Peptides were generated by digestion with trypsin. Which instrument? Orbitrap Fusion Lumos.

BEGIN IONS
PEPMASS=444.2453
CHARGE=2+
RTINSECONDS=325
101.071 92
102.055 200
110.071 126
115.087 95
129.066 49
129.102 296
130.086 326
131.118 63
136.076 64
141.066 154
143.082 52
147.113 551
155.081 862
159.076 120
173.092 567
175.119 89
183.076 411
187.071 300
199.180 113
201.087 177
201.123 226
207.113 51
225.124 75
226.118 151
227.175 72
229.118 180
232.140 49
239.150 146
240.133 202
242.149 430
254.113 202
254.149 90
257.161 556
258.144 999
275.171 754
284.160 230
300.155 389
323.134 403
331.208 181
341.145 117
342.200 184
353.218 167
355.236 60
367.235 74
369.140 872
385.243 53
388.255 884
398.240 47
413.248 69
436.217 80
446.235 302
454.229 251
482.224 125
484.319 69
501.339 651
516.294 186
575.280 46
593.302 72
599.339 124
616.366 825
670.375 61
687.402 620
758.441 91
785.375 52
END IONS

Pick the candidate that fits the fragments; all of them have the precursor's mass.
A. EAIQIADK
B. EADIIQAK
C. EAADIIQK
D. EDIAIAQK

Chosen: C (EAADIIQK). Matching b and y ions: 4 for A, 4 for B, 8 for C and 3 for D.

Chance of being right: 99%
Marked peaks:
- 147.113: y1
- 275.171: y2
- 388.255: y3
- 501.339: y4
- 616.366: y5
- 687.402: y6
- 758.441: y7
- 201.087: b2
- 129.102: y1-H2O
- 130.086: y1-NH3
- 257.161: y2-H2O
- 258.144: y2-NH3
- 599.339: y5-NH3
- 670.375: y6-NH3
- 183.076: b2-H2O
- 254.113: b3-H2O
- 369.140: b4-H2O
- 482.224: b5-H2O
- 102.055: a1
- 173.092: a2
- 115.087: AA-CO internal
- 143.082: AA internal
- 159.076: AD-CO internal
- 187.071: AD internal
- 199.180: II-CO internal
- 201.123: DI-CO internal
- 227.175: II internal
- 229.118: DI internal
- 242.149: IQ internal
- 300.155: ADI internal
- 342.200: DII internal
- 355.236: IIQ internal
- 101.071: Q immonium